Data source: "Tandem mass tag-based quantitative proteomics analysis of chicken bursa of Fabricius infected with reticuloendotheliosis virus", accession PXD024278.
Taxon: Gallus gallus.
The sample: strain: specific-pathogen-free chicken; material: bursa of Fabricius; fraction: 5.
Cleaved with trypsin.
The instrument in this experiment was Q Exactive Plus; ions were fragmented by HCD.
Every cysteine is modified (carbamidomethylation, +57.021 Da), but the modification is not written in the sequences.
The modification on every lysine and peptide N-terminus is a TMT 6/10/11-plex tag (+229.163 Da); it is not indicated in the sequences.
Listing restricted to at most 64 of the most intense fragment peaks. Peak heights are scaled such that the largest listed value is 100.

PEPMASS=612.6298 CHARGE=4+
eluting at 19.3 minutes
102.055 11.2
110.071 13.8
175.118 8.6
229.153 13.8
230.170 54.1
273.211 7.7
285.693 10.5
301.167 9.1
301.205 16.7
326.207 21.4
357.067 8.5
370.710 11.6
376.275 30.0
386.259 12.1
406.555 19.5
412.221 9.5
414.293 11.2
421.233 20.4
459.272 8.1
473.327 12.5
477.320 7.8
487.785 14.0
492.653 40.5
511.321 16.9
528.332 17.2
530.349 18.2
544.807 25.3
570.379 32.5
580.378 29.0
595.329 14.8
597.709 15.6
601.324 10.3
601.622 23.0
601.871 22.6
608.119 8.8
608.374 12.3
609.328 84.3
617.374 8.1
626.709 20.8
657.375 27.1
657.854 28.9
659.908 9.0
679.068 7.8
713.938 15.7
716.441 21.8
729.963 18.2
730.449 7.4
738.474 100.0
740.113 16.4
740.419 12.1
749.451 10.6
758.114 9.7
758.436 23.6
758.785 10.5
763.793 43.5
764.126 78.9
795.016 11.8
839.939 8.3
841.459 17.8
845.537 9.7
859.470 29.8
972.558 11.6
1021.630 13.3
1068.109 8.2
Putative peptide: ALNETTLPKPTPRPPK, 0.99
Modified residues: only the fixed ones | Formula: C103[13C]12H194N25[15N]3O29 | Theoretical neutral mass: 2446.4880 Da | Precursor mass error: +0.8 ppm | Share of listed intensity explained: 49% | Cleavages seen: 11 of 15 | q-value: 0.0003 | Neutral mass: 2446.490 Da | Order not shown by the fragments: P8-K9, P10-R13
What each peak is:
102.055 11.2 immonium E
110.071 13.8 ?
175.118 8.6 ?
229.153 13.8 ?
230.170 54.1 cleaved tag
273.211 7.7 a(1)
285.693 10.5 y(3)++
301.167 9.1 ?
301.205 16.7 b(1)
326.207 21.4 ?
357.067 8.5 ?
370.710 11.6 ?
376.275 30.0 y(1)
386.259 12.1 ?
406.555 19.5 ?
412.221 9.5 ?
414.293 11.2 b(2)
421.233 20.4 ?
459.272 8.1 ?
473.327 12.5 y(2)
477.320 7.8 ?
487.785 14.0 ?
492.653 40.5 y(9)+++
511.321 16.9 y(7)++
528.332 17.2 b(3)
530.349 18.2 y(10)+++
544.807 25.3 ?
570.379 32.5 y(3)
580.378 29.0 ?
595.329 14.8 ?
597.709 15.6 y(12)+++
601.324 10.3 ?
601.622 23.0 ?
601.871 22.6 ?
608.119 8.8 prec-H2O++++
608.374 12.3 prec-NH3++++
609.328 84.3 ?
617.374 8.1 ?
626.709 20.8 b(13)+++
657.375 27.1 b(4)
657.854 28.9 ?
659.908 9.0 ?
679.068 7.8 ?
713.938 15.7 b(9)++
716.441 21.8 y(15)+++
729.963 18.2 y(9)-NH3++
730.449 7.4 ?
738.474 100.0 y(9)++
740.113 16.4 ?
740.419 12.1 b(5)-H2O
749.451 10.6 ?
758.114 9.7 ?
758.436 23.6 ?
758.785 10.5 ?
763.793 43.5 ?
764.126 78.9 ?
795.016 11.8 y(10)++
839.939 8.3 ?
841.459 17.8 b(6)-H2O
845.537 9.7 y(11)++
859.470 29.8 b(6)
972.558 11.6 b(7)
1021.630 13.3 y(7)
1068.109 8.2 ?